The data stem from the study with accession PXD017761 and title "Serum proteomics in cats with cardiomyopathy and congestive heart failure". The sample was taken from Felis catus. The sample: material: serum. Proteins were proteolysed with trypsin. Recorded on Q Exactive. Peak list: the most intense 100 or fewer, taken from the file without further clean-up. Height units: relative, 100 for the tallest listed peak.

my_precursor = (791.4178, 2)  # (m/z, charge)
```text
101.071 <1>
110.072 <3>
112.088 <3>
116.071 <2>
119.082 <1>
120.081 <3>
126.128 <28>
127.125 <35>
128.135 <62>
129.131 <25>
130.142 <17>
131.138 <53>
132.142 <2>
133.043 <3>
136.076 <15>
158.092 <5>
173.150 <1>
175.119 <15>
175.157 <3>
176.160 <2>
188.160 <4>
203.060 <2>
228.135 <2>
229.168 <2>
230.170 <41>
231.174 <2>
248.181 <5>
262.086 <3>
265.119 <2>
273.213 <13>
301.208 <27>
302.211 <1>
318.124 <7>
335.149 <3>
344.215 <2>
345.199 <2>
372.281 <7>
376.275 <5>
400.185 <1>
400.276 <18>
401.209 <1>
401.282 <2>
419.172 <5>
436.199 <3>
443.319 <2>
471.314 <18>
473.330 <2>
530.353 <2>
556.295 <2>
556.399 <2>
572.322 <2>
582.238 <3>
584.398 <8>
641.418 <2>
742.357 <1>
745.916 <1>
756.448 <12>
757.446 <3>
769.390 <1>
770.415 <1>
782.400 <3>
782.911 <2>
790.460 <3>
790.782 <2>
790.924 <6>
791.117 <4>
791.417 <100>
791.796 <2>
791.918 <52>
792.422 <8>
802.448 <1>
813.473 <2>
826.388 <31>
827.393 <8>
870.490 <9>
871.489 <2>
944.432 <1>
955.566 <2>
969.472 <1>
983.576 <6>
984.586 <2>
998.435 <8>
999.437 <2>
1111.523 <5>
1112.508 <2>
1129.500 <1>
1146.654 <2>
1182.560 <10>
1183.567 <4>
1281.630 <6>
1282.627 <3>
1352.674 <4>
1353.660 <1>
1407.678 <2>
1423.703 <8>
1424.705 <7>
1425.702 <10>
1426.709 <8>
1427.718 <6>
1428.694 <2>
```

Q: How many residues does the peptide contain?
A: Residue count: 13.

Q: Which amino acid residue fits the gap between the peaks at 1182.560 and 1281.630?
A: That is a gap of 99.070, so it matches valine (V) (residue mass 99.068).

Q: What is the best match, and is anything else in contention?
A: [TMT6plex]-AVALGDGGLYTC[Carbamidomethyl]R (99%)

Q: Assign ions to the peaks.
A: R-NH3 immonium = 112.09, reporter = 126.13, reporter = 127.13, reporter = 128.14, reporter = 129.13, reporter = 130.14, reporter = 131.14, reporter isotope = 132.14, C(cam) immonium = 133.04, Y immonium = 136.08, y1-NH3 = 158.09, y1 = 175.12, GGL internal = 228.14, tag ion = 230.17, tag ion isotope = 231.17, TC[Carbamidomethyl] internal = 262.09, YT internal = 265.12, a1 = 273.21, b1 = 301.21, b1 isotope = 302.21, y2-NH3 = 318.12, y2 = 335.15, a2 = 372.28, b2 = 400.28, b2 isotope = 401.28, y3-NH3 = 419.17, y3 = 436.20, a3 = 443.32, b3 = 471.31, a4 = 556.40, y4-NH3 = 582.24, b4 = 584.40, b5 = 641.42, b6 = 756.45, b6 isotope = 757.45, precursor²⁺ = 791.42, precursor²⁺ isotope = 791.92, precursor²⁺ 2nd isotope = 792.42, b7 = 813.47, y7 = 826.39, y7 isotope = 827.39, b8 = 870.49, b8 isotope = 871.49, b9 = 983.58, b9 isotope = 984.59, y9 = 998.44, y9 isotope = 999.44, y10 = 1111.52, y11 = 1182.56, y11 isotope = 1183.57, y12 = 1281.63, y12 isotope = 1282.63